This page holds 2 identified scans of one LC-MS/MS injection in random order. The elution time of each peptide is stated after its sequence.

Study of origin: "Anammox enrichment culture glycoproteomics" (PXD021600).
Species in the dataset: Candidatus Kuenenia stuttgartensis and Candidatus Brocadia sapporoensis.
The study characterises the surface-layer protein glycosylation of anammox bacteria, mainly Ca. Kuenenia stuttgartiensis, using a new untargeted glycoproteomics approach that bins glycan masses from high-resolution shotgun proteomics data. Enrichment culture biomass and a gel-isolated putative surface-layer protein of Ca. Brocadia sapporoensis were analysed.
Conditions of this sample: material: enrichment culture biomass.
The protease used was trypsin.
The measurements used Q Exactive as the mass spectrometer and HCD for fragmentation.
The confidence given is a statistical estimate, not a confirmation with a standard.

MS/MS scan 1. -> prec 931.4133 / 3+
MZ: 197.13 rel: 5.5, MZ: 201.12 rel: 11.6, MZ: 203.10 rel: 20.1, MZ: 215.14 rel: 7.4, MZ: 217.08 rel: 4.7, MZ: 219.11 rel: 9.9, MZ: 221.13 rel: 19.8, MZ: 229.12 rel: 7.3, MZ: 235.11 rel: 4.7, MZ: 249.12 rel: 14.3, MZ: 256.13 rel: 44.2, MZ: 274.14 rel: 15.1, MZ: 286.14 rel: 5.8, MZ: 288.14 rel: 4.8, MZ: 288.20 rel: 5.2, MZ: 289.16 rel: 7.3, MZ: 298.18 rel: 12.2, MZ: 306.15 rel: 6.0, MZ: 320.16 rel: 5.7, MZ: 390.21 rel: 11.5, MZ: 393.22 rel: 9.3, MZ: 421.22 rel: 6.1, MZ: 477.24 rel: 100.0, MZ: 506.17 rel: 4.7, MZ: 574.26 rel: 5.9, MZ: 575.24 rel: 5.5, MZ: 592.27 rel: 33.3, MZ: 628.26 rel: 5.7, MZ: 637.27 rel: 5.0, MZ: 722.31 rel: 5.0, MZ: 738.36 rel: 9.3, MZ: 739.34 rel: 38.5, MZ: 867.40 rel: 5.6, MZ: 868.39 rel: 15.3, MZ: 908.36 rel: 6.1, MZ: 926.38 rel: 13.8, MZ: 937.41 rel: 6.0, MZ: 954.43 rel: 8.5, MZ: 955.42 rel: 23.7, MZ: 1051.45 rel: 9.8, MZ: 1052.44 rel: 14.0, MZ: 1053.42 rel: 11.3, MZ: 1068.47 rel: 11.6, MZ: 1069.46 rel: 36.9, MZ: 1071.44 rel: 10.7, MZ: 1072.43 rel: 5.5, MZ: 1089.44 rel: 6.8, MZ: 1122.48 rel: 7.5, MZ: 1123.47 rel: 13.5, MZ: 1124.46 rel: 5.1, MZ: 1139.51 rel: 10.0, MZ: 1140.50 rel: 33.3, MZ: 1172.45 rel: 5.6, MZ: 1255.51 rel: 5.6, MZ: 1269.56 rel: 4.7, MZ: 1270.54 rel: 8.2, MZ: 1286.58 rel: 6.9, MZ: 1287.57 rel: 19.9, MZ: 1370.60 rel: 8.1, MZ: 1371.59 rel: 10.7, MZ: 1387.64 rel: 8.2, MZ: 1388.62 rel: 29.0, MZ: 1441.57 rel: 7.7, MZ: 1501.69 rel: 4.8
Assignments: y2 +NR at 289.16, y3 +T at 390.21, y4 +S at 477.24, y5 +N[+0.9840] at 592.27, y6 +F at 739.34, y7 +E at 868.39, y8 +S at 955.42, y9 +N at 1069.46, y10 +A at 1140.50, y11 +F at 1287.57, y12 +T at 1388.62, y13 +I at 1501.69, b2 +TT at 203.10, b3 +A at 274.14, b9 at 926.38, b10 +Y at 1089.44, y5-H2O at 574.26, y5-NH3 at 575.24, y6-NH3 at 722.31, y8-H2O at 937.41, y9-H2O at 1051.45, y9-NH3 at 1052.44, y10-H2O at 1122.48, y10-NH3 at 1123.47, y11-H2O at 1269.56, y11-NH3 at 1270.54, y12-H2O at 1370.60, y12-NH3 at 1371.59, b3-H2O at 256.13, b10-H2O at 1071.44, int(TI-H2O) at 197.13, int(TI) at 215.14, int(TD) at 217.08, int(AF) at 219.11, int(TF-CO) at 221.13, int(FS) at 235.11, int(TF) at 249.12, int(AFS-H2O) at 288.14, int(AFS) at 306.15, int(TAF) at 320.16
Match: TTAFSDSTDYTTITFANSEFN[+0.9840]STNR [99%]
RT (min): 96.5

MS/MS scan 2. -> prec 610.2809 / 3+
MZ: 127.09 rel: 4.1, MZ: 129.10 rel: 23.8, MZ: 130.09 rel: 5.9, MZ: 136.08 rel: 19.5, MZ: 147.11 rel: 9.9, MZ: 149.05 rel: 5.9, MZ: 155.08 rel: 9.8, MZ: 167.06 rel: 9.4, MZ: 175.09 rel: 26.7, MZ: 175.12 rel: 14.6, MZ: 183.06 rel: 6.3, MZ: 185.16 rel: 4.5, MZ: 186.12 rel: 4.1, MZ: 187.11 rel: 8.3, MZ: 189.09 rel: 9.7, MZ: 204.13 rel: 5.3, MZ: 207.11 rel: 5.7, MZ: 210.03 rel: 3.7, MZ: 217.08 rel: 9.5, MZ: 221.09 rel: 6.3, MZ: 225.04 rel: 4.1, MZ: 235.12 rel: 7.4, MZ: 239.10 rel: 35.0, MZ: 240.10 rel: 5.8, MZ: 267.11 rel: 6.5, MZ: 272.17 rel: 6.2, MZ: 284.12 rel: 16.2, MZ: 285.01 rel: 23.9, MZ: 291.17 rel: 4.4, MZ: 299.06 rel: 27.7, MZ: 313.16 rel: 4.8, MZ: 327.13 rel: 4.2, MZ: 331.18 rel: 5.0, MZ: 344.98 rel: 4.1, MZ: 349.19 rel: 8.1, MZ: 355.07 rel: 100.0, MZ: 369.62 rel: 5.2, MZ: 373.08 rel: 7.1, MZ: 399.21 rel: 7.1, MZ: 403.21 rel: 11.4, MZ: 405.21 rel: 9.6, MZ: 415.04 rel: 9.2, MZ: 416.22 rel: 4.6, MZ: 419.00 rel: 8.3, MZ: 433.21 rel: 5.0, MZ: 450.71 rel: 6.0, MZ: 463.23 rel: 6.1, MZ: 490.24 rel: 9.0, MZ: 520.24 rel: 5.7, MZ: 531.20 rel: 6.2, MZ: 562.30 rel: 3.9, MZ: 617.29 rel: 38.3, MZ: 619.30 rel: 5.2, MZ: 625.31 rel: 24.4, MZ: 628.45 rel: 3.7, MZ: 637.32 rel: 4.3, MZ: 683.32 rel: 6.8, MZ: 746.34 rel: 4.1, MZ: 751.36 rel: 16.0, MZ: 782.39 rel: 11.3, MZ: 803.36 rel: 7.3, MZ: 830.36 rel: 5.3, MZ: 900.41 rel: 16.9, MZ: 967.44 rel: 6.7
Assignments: y1 +K at 147.11, y2 +G at 204.13, y3 +S at 291.17, y4 +N at 405.21, y5 +D at 520.24, y6 +P at 617.29, y7 +E at 746.34, y8 +G at 803.36, y9 +P at 900.41, y9++ at 450.71, b4 at 463.23, b5 +V at 562.30, b7 +YG at 782.39, y1-H2O at 129.10, y1-NH3 at 130.09, y2-H2O at 186.12, y2-NH3 at 187.11, int(PGE) at 284.12, int(PDN) at 327.13, int(PHEVYG) at 683.32, Y immonium at 136.08
Match: VPHEVYGM[+15.9949]PGEPDNSGK [99%]
RT (min): 29.7